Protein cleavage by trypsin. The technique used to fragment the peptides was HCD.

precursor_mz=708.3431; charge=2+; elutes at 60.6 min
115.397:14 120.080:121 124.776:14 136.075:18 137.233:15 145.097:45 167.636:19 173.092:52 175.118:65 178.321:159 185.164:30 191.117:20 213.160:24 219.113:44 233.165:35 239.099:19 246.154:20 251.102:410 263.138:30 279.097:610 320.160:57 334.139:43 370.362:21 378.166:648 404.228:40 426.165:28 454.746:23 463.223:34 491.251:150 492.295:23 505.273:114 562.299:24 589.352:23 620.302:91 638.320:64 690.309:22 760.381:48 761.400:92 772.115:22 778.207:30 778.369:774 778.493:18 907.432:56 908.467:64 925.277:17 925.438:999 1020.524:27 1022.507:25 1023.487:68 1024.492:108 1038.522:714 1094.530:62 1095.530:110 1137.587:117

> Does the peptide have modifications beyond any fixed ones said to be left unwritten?
No, none.

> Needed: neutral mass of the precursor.
The m/z less the proton mass (1.00728), all multiplied by 2, is 1414.672 Da.

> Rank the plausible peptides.
1) DYVLFASDTSAAR (99%)

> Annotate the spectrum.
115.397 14 unknown
120.080 121 Imm-F
124.776 14 unknown
136.075 18 Imm-Y
137.233 15 unknown
145.097 45 unknown
167.636 19 unknown
173.092 52 unknown
175.118 65 y1
178.321 159 unknown
185.164 30 internal-VL-CO
191.117 20 internal-FA-CO
213.160 24 internal-VL
219.113 44 internal-FA
233.165 35 unknown
239.099 19 unknown
246.154 20 y2
251.102 410 a2
263.138 30 internal-YV
279.097 610 b2
320.160 57 unknown
334.139 43 unknown
370.362 21 unknown
378.166 648 b3
404.228 40 y4
426.165 28 unknown
454.746 23 unknown
463.223 34 y9^2
491.251 150 b4
492.295 23 unknown
505.273 114 y5
562.299 24 unknown
589.352 23 unknown
620.302 91 y6
638.320 64 b5
690.309 22 y7-NH3
760.381 48 unknown
761.400 92 unknown
772.115 22 unknown
778.207 30 unknown
778.369 774 y8
778.493 18 unknown
907.432 56 y9-H2O
908.467 64 unknown
925.277 17 unknown
925.438 999 y9
1020.524 27 unknown
1022.507 25 unknown
1023.487 68 unknown
1024.492 108 unknown
1038.522 714 y10
1094.530 62 unknown
1095.530 110 unknown
1137.587 117 y11